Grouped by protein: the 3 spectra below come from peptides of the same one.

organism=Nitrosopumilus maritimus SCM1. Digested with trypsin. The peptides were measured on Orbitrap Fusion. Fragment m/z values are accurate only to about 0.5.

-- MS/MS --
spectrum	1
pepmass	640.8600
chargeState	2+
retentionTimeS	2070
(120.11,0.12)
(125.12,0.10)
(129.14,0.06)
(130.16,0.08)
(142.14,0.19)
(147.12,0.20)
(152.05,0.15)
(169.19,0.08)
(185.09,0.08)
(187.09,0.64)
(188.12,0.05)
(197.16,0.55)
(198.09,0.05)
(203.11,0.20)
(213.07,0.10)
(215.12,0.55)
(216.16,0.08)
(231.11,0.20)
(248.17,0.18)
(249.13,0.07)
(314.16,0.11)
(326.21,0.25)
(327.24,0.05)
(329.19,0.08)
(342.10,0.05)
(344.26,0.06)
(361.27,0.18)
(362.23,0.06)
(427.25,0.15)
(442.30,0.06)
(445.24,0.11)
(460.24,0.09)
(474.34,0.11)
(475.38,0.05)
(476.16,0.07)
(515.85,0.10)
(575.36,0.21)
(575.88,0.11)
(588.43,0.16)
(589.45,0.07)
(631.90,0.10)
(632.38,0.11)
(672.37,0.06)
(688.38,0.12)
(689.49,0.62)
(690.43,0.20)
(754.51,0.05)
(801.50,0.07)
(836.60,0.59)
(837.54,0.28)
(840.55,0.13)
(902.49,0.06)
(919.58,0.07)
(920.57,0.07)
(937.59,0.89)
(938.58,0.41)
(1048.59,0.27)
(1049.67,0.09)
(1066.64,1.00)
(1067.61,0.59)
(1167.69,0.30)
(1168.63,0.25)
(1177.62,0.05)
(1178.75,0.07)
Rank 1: LTETFTNLLTK - 99%
Matched peaks:
mz,ion
120.11,immonium F
129.14,y1-H2O
130.16,y1-NH3
147.12,y1
187.09,a2
197.16,b2-H2O
215.12,b2
231.11,y2-NH3
248.17,y2
326.21,b3-H2O
361.27,y3
362.23,y3 isotope
427.25,b4-H2O
445.24,b4
474.34,y4
575.36,y10-H2O++ or b5-NH3
588.43,y5
589.45,y5 isotope
631.90,parent-H2O++
672.37,y6-NH3
689.49,y6
690.43,y6 isotope
836.60,y7
837.54,y7 isotope
902.49,b8-H2O
919.58,y8-H2O
937.59,y8
938.58,y8 isotope
1048.59,y9-H2O
1049.67,y9-H2O isotope
1066.64,y9
1067.61,y9 isotope
1167.69,y10
1168.63,y10 isotope

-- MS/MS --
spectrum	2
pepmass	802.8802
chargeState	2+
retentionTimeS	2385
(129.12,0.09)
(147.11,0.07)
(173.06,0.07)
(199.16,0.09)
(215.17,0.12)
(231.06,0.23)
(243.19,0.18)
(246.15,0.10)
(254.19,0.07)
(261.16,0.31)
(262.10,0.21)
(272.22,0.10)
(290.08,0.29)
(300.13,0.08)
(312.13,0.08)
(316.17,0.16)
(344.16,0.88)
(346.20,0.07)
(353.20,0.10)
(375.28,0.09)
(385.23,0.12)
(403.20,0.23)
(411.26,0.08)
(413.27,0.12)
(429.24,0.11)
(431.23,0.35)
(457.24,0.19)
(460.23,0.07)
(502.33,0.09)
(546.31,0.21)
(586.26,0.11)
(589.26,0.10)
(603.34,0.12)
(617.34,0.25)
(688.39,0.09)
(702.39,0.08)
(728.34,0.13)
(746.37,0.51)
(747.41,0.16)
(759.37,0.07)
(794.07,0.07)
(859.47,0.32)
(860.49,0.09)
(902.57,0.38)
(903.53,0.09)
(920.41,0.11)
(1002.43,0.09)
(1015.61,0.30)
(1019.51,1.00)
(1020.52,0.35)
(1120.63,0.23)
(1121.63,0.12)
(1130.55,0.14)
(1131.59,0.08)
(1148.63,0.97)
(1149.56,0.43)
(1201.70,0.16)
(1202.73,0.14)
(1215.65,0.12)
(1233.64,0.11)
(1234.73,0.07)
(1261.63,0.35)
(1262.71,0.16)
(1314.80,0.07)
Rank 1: DDLLEC[Carbamidomethyl]IEADGINK - 99%
Matched peaks:
mz,ion
129.12,y1-H2O
147.11,y1
231.06,b2
243.19,y2-H2O
261.16,y2
316.17,a3
344.16,b3
413.27,y4-H2O
429.24,a4
431.23,y4
457.24,b4
546.31,y5
586.26,b5
617.34,y6
728.34,b6-H2O or y7-H2O
746.37,y7 or b6
794.07,parent-H2O++
859.47,y8
860.49,y8 isotope
1002.43,y9-NH3
1019.51,y9
1020.52,y9 isotope
1130.55,y10-H2O
1148.63,y10
1149.56,y10 isotope
1261.63,y11
1262.71,y11 isotope

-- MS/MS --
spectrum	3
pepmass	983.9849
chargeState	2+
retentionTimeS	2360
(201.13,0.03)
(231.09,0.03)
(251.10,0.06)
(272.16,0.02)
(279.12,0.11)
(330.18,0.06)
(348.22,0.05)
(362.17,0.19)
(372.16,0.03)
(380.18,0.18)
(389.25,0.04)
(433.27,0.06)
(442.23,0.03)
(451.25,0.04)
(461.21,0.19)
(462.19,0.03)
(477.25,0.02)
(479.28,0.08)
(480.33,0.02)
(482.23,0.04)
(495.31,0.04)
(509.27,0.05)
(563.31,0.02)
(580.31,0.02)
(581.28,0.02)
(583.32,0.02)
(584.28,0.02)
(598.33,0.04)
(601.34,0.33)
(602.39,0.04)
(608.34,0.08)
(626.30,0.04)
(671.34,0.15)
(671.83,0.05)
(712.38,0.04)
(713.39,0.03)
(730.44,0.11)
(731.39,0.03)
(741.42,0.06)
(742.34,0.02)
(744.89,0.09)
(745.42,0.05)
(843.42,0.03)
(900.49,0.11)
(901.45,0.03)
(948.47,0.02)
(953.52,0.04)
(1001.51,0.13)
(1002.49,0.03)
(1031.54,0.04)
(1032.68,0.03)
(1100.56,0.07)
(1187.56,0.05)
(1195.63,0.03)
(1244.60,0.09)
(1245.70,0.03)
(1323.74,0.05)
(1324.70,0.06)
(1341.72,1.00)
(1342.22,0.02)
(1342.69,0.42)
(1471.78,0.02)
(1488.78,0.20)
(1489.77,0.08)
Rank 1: MFTVFPGSVTGIEPDNQK - 99%
Matched peaks:
mz,ion
251.10,a2
279.12,b2
362.17,b3-H2O
372.16,y3-NH3
380.18,b3
389.25,y3
451.25,a4
461.21,b4-H2O
462.19,b4-H2O isotope
479.28,b4
480.33,b4 isotope
583.32,y5-H2O
584.28,y5-NH3
598.33,a5
601.34,y5
602.39,y5 isotope
608.34,b5-H2O
626.30,b5
671.34,y13++
712.38,y6-H2O
730.44,y6
731.39,y6 isotope
744.89,y14++
843.42,y7
900.49,y8
901.45,y8 isotope
948.47,b9-H2O
1001.51,y9
1002.49,y9 isotope
1100.56,y10
1187.56,y11
1244.60,y12
1245.70,y12 isotope
1323.74,y13-H2O
1324.70,y13-NH3
1341.72,y13
1471.78,y14-NH3
1488.78,y14
1489.77,y14 isotope

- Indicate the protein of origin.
  Short-chain dehydrogenase/reductase SDR (Nmar_1043, A9A3K7).

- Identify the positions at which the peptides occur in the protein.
  DDLLECIEADGINK (235-248), LTETFTNLLTK (267-277), MFTVFPGSVTGIEPDNQK (544-561).

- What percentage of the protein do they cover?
  The peptides include 43 of the 588 residues of the protein (7%).